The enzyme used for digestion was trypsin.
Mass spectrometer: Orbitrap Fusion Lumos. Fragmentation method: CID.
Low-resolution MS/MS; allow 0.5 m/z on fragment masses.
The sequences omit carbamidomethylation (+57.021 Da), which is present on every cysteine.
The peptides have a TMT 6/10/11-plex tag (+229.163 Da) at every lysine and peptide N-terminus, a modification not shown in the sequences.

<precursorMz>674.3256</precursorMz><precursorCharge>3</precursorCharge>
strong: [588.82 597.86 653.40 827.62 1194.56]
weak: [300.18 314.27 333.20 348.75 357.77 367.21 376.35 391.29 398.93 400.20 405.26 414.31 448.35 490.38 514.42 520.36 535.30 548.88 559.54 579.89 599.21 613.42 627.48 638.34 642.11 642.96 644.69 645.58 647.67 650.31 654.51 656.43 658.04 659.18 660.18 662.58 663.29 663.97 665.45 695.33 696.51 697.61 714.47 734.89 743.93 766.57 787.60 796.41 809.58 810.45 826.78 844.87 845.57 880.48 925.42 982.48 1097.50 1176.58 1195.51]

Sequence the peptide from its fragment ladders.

Precursor neutral mass is 2019.955 Da (m/z 674.3256, charge state 3+).

The y ladder begins at 19.018 (water plus a proton) and is read from the C-terminus:
y(n) 333.20: +314.18 = perhaps Q + W (order unknown)
y(n) 448.35: +115.15 = D
y(n) 535.30: +86.95 = S
y(n) 695.33: +160.03 = C(+57.02)
y(n) 796.41: +101.08 = T
y(n) 925.42: +129.01 = E
y(n) 982.48: +57.06 = G
y(n) 1097.50: +115.02 = D
y(n) 1194.56: +97.06 = P
The gap from the last y ion to the whole peptide (MH+) is 826.40, which corresponds to a gap of unknown composition

b ions, from the N-terminus, starting at a proton (1.007):
b1 367.21: +366.20 = H with the terminal +229.16
b2 514.42: +147.21 = F
b3 627.48: +113.06 = L/I
b4 714.47: +86.99 = S
b5 827.62: +113.15 = L/I

Combined: HFLSLPDGETCSD<314.18>. These steps give only the mass of each gap. Each L may be isoleucine.

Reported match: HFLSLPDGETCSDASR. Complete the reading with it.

314.18 Da is ASR, whose residues add up to 314.170.
Total: 2019.952 Da calculated, 2019.955 Da from the precursor.

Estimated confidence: 99%
Ions assigned:
y11(2+) 597.86
b5 827.62
y11 1194.56
y11-18(2+) 588.82
b9(2+) 613.42
y7 796.41
b4 714.47
b4(2+) 357.77
y6 695.33
b5-18 809.58
y9 982.48
b10(2+) 663.97
y5 535.30
b3 627.48
y11-18 1176.58
b7(2+) 520.36
b5(2+) 414.31
b3(2+) 314.27
b1 367.21
b11(2+) 743.93
y10 1097.50
y11 13C 1195.51
b2 514.42
b8(2+) 548.88
b14(2+) 880.48
y8 925.42
y4 448.35
b12(2+) 787.60
y3 333.20
b5-18 13C 810.45